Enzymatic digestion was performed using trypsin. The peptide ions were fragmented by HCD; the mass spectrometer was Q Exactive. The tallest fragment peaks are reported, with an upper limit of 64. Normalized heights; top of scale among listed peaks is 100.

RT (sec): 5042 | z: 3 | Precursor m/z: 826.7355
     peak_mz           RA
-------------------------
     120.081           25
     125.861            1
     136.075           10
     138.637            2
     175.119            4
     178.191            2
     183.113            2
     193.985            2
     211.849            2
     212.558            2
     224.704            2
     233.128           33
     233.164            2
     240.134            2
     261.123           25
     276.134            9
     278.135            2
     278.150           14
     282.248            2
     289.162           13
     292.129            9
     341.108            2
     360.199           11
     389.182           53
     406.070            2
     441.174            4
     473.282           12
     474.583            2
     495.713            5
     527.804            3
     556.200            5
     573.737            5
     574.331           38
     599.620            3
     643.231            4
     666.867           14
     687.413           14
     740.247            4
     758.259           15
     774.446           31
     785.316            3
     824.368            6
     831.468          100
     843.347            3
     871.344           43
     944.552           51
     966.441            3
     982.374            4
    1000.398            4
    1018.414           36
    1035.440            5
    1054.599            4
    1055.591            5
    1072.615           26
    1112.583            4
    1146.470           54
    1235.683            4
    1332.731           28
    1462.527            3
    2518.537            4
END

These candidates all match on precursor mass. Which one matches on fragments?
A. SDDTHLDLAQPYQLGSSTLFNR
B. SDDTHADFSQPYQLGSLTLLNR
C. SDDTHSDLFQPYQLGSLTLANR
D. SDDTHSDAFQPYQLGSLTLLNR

The answer is C.

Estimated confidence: confident
Marked peaks:
y8+ 831.47
b10+ 1146.47
int QPY 389.18
y9+ 944.55
b8+ 871.34
y5+ 574.33
b9+ 1018.41
int PY-CO 233.13
y7+ 774.45
y12+ 1332.73
y10+ 1072.62
imm(F) 120.08
int PY 261.12
b7+ 758.26
y12++ 666.87
y6+ 687.41
y2+ 289.16
y4+ 473.28
y3+ 360.20
imm(Y) 136.08
int YQ 292.13
int FQ 276.13
b14++ 824.37
y10-NH3+ 1055.59
b5+ 556.20
b10++ 573.74
b6+ 643.23
b9-H2O+ 1000.40
y1+ 175.12
b7-H2O+ 740.25
int DTHS 441.17
y11+ 1235.68
y10-H2O+ 1054.60
a8+ 843.35
y10-H2O++ 527.80